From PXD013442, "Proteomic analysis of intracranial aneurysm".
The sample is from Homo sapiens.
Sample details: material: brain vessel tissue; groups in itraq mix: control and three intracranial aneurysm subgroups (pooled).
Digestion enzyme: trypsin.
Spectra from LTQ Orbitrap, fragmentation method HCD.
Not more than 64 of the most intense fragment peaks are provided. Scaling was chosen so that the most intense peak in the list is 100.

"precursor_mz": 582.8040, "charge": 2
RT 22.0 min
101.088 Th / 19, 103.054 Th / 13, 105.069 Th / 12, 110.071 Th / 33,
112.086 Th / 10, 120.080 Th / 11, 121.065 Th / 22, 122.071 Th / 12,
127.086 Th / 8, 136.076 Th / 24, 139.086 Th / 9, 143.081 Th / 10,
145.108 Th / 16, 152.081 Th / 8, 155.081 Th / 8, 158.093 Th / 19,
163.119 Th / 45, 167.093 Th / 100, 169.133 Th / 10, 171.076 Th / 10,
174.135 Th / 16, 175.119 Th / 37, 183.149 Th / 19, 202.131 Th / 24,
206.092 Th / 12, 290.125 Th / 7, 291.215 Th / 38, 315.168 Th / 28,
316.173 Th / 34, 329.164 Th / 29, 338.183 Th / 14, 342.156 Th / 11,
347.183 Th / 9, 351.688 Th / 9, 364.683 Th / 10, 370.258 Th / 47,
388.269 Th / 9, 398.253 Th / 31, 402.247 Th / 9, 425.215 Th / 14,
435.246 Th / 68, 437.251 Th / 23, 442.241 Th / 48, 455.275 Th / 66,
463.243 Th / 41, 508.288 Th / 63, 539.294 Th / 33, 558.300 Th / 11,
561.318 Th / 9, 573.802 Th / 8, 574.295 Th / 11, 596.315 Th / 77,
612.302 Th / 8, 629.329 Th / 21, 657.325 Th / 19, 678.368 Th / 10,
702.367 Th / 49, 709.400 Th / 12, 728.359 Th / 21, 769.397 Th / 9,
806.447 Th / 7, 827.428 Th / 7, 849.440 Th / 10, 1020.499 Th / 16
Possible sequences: {"[iTRAQ4plex]-GNFH[Carbamidomethyl]AVYR": "90%"}
Formula: C50[13C]3H77N16[15N]O13 | Theoretical neutral mass: 1163.5958 Da | Error: -2.0 ppm | Backbone bonds with an ion: 7 of 7 | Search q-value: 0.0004 | From protein: Protein S100-A8 (S100A8, P05109) | Residues: 24-31 | Taxon: Homo sapiens | Order taken from the database: none
Explained peaks:
ion	m/z
y1 +R	175.119
y2 +Y	338.183
y3 +V	437.251
y4 +A	508.288
y5 +H[Carbamidomethyl]	702.367
y5^2+	351.688
y6 +F	849.440
b1 +[iTRAQ4plex]-G	202.131
b2 +N	316.173
b3 +F	463.243
b4 +H[Carbamidomethyl]	657.325
b4^2+	329.164
b5 +A	728.359
b5^2+	364.683
b6 +V	827.428
y1-17	158.093
a1	174.135
a3	435.246
a4	629.329
p-18^2+	573.802
p-17^2+	574.295
internal-FH[Carbamidomethyl]	342.156
Imm-H	110.071
Imm-R-17	112.086
Imm-F	120.080
Imm-Y	136.076
intact tag	145.108